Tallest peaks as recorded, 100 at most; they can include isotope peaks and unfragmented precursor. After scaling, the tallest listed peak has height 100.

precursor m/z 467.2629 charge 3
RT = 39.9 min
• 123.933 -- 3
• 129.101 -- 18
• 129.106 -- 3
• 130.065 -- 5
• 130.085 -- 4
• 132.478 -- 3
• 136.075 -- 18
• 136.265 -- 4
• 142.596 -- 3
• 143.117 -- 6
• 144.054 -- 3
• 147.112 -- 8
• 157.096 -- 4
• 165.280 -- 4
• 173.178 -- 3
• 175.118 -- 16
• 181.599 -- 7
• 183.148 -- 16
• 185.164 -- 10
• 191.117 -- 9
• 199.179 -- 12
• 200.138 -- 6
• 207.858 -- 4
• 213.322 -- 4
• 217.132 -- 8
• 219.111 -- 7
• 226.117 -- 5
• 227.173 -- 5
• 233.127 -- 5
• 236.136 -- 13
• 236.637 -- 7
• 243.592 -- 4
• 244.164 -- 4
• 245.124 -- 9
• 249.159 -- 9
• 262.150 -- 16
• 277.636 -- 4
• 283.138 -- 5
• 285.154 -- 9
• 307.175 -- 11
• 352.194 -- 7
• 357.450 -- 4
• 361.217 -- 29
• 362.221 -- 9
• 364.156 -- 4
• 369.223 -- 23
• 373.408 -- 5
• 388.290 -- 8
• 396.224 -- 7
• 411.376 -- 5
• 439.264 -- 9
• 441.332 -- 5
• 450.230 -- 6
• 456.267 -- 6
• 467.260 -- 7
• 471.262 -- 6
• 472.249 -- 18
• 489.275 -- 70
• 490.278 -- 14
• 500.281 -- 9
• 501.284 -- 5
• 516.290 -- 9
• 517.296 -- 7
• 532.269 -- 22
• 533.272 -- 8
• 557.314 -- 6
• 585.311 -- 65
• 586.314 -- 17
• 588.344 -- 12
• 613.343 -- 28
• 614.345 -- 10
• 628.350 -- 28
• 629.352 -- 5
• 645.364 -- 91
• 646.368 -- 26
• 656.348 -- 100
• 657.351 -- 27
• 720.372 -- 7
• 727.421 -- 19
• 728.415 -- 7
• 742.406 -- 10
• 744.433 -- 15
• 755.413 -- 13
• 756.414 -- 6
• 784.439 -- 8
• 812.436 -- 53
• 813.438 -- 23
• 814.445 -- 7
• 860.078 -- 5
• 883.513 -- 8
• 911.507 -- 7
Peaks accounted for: y1 +R 175.118, y2 +S 262.150, y3 +V 361.217, y4 +Q 489.275, y5 +V 588.344, y6 +G 645.364, y7 +V 744.433, b3 +RLW 456.267, b4 +E 585.311, b5 +A 656.348, b6 +V 755.413, b7 +G 812.436, b8 +V 911.507, y2-NH3 245.124, y4-H2O 471.262, y4-NH3 472.249, y4-H2O++ 236.136, a4 557.314, a5 628.350, a6 727.421, a7 784.439, a8 883.513, precursor+++ 467.260, internal-VG-CO 129.101, internal-VG 157.096, internal-GVQ 285.154, y4-H2O++ 13C 236.637, y3 13C 362.221, y4 13C 490.278, b4 13C 586.314, a5 13C 629.352, y6 13C 646.368, b5 13C 657.351, b6 13C 756.414, b7 13C 813.438, b7 13C2 814.445
Possible sequences:
#1 RLWEAVGVQVSR: 99%
Modified residues: none
Precursor error: -4.5 ppm
Bond coverage: 9 of 11
Neutral mass: 1398.767 Da

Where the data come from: The sample was digested using trypsin. Spectra were recorded on Orbitrap Fusion Lumos using HCD fragmentation.